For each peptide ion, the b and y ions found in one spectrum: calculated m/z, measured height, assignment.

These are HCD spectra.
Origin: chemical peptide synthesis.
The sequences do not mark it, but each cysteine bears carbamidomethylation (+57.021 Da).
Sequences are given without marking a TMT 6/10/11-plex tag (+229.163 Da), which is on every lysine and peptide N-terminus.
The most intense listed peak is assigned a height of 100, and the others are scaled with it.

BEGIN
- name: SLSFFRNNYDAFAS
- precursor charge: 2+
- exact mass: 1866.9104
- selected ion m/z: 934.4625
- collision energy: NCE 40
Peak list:
MZ=737.370|INT=100 <b(10)++>
MZ=317.202|INT=42 <b(1)+>
MZ=664.387|INT=39 <b(4)+>
MZ=517.318|INT=33 <b(3)+>
MZ=430.286|INT=19 <b(2)+>
MZ=811.455|INT=18 <b(5)+>
MZ=772.888|INT=15 <b(11)++>
MZ=598.325|INT=8 <b(8)++>
MZ=846.423|INT=7 <b(12)++>
MZ=177.087|INT=5 <y(2)+>
MZ=1473.732|INT=5 <b(10)+>
MZ=679.856|INT=4 <b(9)++>
MZ=106.050|INT=3 <y(1)+>
MZ=541.303|INT=3 <b(7)++>
MZ=881.941|INT=2 <b(13)++>
MZ=967.556|INT=2 <b(6)+>
MZ=1057.470|INT=2 <y(9)+>
MZ=1438.639|INT=2 <y(12)+>
END

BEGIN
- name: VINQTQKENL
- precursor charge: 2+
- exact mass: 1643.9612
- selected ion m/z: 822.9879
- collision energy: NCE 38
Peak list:
MZ=329.239|INT=100 <b(1)+>
MZ=442.323|INT=41 <b(2)+>
MZ=700.419|INT=35 <b(8)++>
MZ=757.441|INT=35 <b(9)++>
MZ=1203.653|INT=30 <y(8)+>
MZ=1316.737|INT=28 <y(9)+>
MZ=556.366|INT=26 <b(3)+>
MZ=961.552|INT=26 <y(6)+>
MZ=684.424|INT=24 <b(4)+>
MZ=732.445|INT=22 <y(4)+>
MZ=635.898|INT=20 <b(7)++>
MZ=860.504|INT=17 <y(5)+>
MZ=785.472|INT=15 <b(5)+>
MZ=913.530|INT=13 <b(6)+>
MZ=1089.610|INT=11 <y(7)+>
END

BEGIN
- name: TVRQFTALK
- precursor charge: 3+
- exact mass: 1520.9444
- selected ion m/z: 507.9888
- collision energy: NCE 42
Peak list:
MZ=376.276|INT=100 <y(1)+>
MZ=489.360|INT=51 <y(2)+>
MZ=560.397|INT=49 <y(3)+>
MZ=661.445|INT=35 <y(4)+>
MZ=293.697|INT=26 <b(3)++>
MZ=430.286|INT=26 <b(2)+>
MZ=586.387|INT=25 <b(3)+>
MZ=331.218|INT=22 <b(1)+>
MZ=517.303|INT=19 <b(7)++>
MZ=481.785|INT=10 <b(6)++>
MZ=573.845|INT=10 <b(8)++>
MZ=808.513|INT=10 <y(5)+>
MZ=936.572|INT=9 <y(6)+>
MZ=1033.599|INT=6 <b(7)+>
MZ=357.727|INT=5 <b(4)++>
MZ=596.374|INT=5 <y(8)++>
MZ=962.562|INT=5 <b(6)+>
MZ=546.840|INT=4 <y(7)++>
END

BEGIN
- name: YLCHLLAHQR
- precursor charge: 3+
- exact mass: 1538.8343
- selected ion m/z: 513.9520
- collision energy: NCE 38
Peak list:
MZ=666.348|INT=100 <b(3)+>
MZ=624.358|INT=96 <y(5)+>
MZ=511.274|INT=59 <y(4)+>
MZ=402.207|INT=52 <b(4)++>
MZ=506.318|INT=41 <b(2)+>
MZ=737.442|INT=33 <y(6)+>
MZ=175.119|INT=31 <y(1)+>
MZ=393.234|INT=23 <b(1)+>
MZ=440.236|INT=20 <y(3)+>
MZ=803.407|INT=19 <b(4)+>
MZ=458.749|INT=15 <b(5)++>
MZ=303.178|INT=10 <y(2)+>
MZ=874.501|INT=6 <y(7)+>
MZ=220.622|INT=5 <y(3)++>
MZ=312.682|INT=4 <y(5)++>
MZ=437.754|INT=4 <y(7)++>
MZ=515.291|INT=4 <b(6)++>
MZ=256.140|INT=3 <y(4)++>
MZ=369.224|INT=3 <y(6)++>
MZ=550.810|INT=2 <b(7)++>
MZ=916.491|INT=2 <b(5)+>
MZ=1029.575|INT=1 <b(6)+>
MZ=1100.612|INT=1 <b(7)+>
END

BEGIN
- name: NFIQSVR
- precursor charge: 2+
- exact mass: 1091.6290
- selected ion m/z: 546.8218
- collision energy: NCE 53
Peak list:
MZ=344.213|INT=100 <b(1)+>
MZ=491.282|INT=95 <b(2)+>
MZ=175.119|INT=63 <y(1)+>
MZ=604.366|INT=25 <b(3)+>
MZ=274.187|INT=8 <y(2)+>
MZ=361.219|INT=8 <y(3)+>
MZ=732.424|INT=6 <b(4)+>
MZ=489.278|INT=4 <y(4)+>
MZ=602.362|INT=3 <y(5)+>
MZ=749.430|INT=2 <y(6)+>
END

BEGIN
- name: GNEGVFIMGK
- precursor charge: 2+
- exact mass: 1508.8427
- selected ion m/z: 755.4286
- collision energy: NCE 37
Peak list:
MZ=376.276|INT=100 <y(1)+>
MZ=833.435|INT=54 <b(6)+>
MZ=686.367|INT=53 <b(5)+>
MZ=564.338|INT=52 <y(3)+>
MZ=433.297|INT=45 <y(2)+>
MZ=824.490|INT=45 <y(5)+>
MZ=587.299|INT=33 <b(4)+>
MZ=530.277|INT=32 <b(3)+>
MZ=946.520|INT=31 <b(7)+>
MZ=677.422|INT=25 <y(4)+>
MZ=401.235|INT=18 <b(2)+>
MZ=1134.582|INT=18 <b(9)+>
MZ=1077.560|INT=17 <b(8)+>
MZ=980.580|INT=15 <y(7)+>
MZ=287.192|INT=13 <b(1)+>
MZ=923.559|INT=8 <y(6)+>
END

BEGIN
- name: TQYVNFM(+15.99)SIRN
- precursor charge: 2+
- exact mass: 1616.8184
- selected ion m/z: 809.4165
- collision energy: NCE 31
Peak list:
MZ=721.408|INT=100 <b(4)+>
MZ=459.276|INT=82 <b(2)+>
MZ=331.218|INT=76 <b(1)+>
MZ=835.451|INT=74 <b(5)+>
MZ=743.390|INT=68 <b(10)++>
MZ=622.340|INT=65 <b(3)+>
MZ=982.520|INT=35 <b(6)+>
MZ=489.278|INT=26 <y(4)+>
MZ=897.425|INT=21 <y(7)+>
MZ=402.246|INT=18 <y(3)+>
MZ=289.162|INT=15 <y(2)+>
MZ=783.382|INT=12 <y(6)+>
MZ=1129.555|INT=12 <b(7)+>
MZ=133.061|INT=9 <y(1)+>
MZ=996.493|INT=9 <y(8)+>
MZ=1159.556|INT=9 <y(9)+>
MZ=1287.615|INT=9 <y(10)+>
END

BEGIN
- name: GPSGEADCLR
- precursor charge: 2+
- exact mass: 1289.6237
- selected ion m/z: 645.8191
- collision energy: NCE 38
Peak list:
MZ=448.234|INT=100 <y(3)+>
MZ=175.119|INT=52 <y(1)+>
MZ=843.405|INT=52 <b(7)+>
MZ=287.192|INT=36 <b(1)+>
MZ=657.341|INT=33 <b(5)+>
MZ=634.298|INT=20 <y(5)+>
MZ=1004.447|INT=19 <y(9)+>
MZ=728.378|INT=12 <b(6)+>
MZ=1003.435|INT=12 <b(8)+>
MZ=471.276|INT=9 <b(3)+>
MZ=288.203|INT=8 <y(2)+>
MZ=528.298|INT=8 <b(4)+>
MZ=1116.519|INT=8 <b(9)+>
MZ=820.362|INT=5 <y(7)+>
MZ=907.394|INT=4 <y(8)+>
MZ=502.727|INT=3 <y(9)++>
MZ=563.261|INT=3 <y(4)+>
MZ=384.244|INT=2 <b(2)+>
MZ=763.340|INT=2 <y(6)+>
END

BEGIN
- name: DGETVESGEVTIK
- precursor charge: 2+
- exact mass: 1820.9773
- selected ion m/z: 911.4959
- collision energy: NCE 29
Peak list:
MZ=376.276|INT=100 <y(1)+>
MZ=860.420|INT=49 <b(6)+>
MZ=962.572|INT=49 <y(7)+>
MZ=590.407|INT=43 <y(3)+>
MZ=1232.584|INT=39 <b(10)+>
MZ=731.377|INT=38 <b(5)+>
MZ=632.309|INT=37 <b(4)+>
MZ=1091.615|INT=33 <y(8)+>
MZ=689.476|INT=32 <y(4)+>
MZ=531.261|INT=29 <b(3)+>
MZ=1133.516|INT=29 <b(9)+>
MZ=1446.716|INT=29 <b(12)+>
MZ=489.360|INT=28 <y(2)+>
MZ=1333.632|INT=27 <b(11)+>
MZ=345.197|INT=17 <b(1)+>
MZ=1291.731|INT=15 <y(10)+>
MZ=1477.795|INT=15 <y(12)+>
MZ=875.540|INT=11 <y(6)+>
END